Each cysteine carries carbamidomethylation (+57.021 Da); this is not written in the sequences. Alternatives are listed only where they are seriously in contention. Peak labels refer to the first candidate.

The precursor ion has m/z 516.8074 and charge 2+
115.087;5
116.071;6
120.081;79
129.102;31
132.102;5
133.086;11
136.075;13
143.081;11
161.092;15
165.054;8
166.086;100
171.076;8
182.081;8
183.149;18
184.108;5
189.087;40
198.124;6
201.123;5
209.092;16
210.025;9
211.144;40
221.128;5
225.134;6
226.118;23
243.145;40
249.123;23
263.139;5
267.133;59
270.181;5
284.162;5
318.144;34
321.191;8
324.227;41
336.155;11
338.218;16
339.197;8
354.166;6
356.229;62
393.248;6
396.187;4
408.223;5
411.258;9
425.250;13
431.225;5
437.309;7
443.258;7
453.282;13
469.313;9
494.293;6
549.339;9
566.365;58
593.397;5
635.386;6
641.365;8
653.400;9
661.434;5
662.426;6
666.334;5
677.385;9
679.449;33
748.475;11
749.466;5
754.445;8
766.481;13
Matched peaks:
166.086	y1+
267.133	y2+
354.166	y3+
677.385	y6+
243.145	b2+
356.229	b3+
453.282	b4+
566.365	b5+
679.449	b6+
766.481	b7+
249.123	y2-H2O+
336.155	y3-H2O+
225.134	b2-H2O+
226.118	b2-NH3+
338.218	b3-H2O+
549.339	b5-NH3+
661.434	b6-H2O+
662.426	b6-NH3+
748.475	b7-H2O+
161.092	int. ST-CO
171.076	int. ST-H2O
183.149	int. IP-CO
189.087	int. ST
201.123	int. LS
211.144	int. IP
324.227	int. IPI
411.258	int. PILS
437.309	int. IPIL
120.081	immonium F
Peptide: NKIPILSTF
Reliability: 0.99
Chemical formula: C49H81N11O13
Error: -1.2 ppm
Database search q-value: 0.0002
Source protein: Neurochondrin (NCDN, Q9UBB6)
Residues: 128-136
Species: Homo sapiens
Stretches of unproven order: N1-K2

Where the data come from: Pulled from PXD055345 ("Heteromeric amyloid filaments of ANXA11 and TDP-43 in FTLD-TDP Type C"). This sample is of Homo sapiens origin. The protease here was chymotrypsin. Instrument used: Q Exactive Plus. Fragmentation used: HCD.